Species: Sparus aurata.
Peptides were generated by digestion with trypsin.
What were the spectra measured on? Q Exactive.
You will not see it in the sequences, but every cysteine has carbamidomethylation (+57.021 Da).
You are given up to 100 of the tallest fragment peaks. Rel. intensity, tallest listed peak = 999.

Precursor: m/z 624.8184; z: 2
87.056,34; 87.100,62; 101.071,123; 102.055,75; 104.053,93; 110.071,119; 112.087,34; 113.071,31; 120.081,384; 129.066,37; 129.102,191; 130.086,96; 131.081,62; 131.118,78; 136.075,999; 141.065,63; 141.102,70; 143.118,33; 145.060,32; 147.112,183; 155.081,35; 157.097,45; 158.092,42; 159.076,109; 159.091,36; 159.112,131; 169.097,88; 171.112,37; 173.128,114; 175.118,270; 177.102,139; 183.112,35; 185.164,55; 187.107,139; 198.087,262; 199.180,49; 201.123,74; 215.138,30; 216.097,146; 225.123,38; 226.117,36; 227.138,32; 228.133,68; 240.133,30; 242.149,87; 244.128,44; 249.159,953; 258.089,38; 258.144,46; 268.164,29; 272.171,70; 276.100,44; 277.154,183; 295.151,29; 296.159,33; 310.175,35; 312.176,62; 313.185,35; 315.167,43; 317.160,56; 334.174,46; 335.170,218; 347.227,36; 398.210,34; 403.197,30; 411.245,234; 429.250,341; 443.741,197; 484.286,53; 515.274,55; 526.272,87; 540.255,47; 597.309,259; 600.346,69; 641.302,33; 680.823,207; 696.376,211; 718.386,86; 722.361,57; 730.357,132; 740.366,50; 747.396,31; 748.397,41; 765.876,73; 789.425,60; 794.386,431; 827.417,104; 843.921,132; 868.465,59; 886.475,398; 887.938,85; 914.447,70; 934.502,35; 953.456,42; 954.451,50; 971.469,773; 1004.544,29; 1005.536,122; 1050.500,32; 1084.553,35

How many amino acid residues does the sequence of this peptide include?
12 residues in total.

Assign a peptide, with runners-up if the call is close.
ASGFPASFHTVK (prob. 0.90)

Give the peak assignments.
110.071 is immonium H | 120.081 is immonium F | 129.102 is y1-H2O | 130.086 is y1-NH3 | 131.081 is a2 | 141.065 is b2-H2O | 147.112 is y1 | 159.076 is b2 | 198.087 is b3-H2O | 216.097 is b3 | 347.227 is y3 | 443.741 is y8^2+ | 484.286 is y4 | 718.386 is y6 | 789.425 is y7 | 868.465 is y8-H2O | 886.475 is y8

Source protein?
Uncharacterized protein (LOC115573999, A0A671WVG5), residues 545 to 556 (other genes whose proteins hold it: 1).